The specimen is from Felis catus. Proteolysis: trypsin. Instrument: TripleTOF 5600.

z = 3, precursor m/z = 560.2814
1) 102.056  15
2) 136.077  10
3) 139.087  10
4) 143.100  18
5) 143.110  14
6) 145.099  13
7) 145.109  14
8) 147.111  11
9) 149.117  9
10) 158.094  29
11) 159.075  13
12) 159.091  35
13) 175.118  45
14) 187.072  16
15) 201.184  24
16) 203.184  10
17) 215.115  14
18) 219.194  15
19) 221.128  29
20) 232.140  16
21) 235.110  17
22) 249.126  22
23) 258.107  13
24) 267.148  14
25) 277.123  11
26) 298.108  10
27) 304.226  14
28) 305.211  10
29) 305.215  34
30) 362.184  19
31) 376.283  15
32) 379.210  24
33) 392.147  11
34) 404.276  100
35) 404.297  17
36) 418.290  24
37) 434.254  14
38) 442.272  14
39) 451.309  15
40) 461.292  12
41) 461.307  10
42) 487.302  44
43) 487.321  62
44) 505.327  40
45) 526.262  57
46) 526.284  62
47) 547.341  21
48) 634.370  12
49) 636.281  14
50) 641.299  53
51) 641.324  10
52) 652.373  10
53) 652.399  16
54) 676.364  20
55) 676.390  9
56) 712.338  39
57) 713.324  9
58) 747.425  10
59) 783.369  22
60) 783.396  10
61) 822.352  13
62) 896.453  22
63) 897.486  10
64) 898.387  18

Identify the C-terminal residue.
R (arginine).

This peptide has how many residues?
A total of 12 residues.

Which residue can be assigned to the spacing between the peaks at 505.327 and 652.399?
Taking the difference yields 147.072, in agreement with phenylalanine (F), residue mass 147.068.

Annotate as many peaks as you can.
y1 +R 175.118; y2 +G 232.140; y3 +F 379.210; y4 +F 526.284; y5 +D 641.299; y6 +A 712.338; y7 +A 783.369; y8 +D 898.387; b1 +[iTRAQ8plex]-V 404.276; b2 +T 505.327; b3 +F 652.399; b5 +ED 896.453; y1-NH3 158.094; y2-NH3 215.115; y3-NH3 362.184; b2-H2O 487.321; a1 376.283; DA-CO internal 159.075; DA internal 187.072; DAA internal 258.107; FED internal 392.147; whole tag 305.211

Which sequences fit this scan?
[iTRAQ8plex]-VTFEDAADFFGR
Confidence in the match: 99%
Not ruled out: -